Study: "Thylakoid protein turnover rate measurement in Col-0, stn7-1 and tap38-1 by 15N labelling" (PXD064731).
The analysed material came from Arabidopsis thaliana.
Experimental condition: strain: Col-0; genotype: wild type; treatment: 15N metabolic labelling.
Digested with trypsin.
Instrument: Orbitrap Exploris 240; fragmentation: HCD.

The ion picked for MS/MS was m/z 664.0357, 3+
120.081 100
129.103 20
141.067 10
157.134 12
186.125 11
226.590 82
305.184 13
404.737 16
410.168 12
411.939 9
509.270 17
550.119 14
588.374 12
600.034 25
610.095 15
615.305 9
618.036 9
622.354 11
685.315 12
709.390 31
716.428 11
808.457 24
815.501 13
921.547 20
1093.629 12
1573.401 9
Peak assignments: 509.270 = y4 | 622.354 = y5 +L | 709.390 = y6 +S | 808.457 = y7 +V | 404.737 = y7^2 | 921.547 = y8 +L | 1093.629 = y10 +TA | 685.315 = b8 | 129.103 = y1-H2O | 410.168 = b5-H2O | 120.081 = imm. F
Candidates, best first: {"DGPSAGVTLVTALVSLFSQK": "high, 90%"}
Mods: none; Chemical formula: C89H148N22O29; Calculated monoisotopic mass: 1989.0783 Da; Error: +3.5 ppm; Bonds covered: 7 of 19; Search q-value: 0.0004; Neutral mass: 1989.085 Da; Stretches of unproven order: D1-T8, L9-V10, T11-A12, F17-K20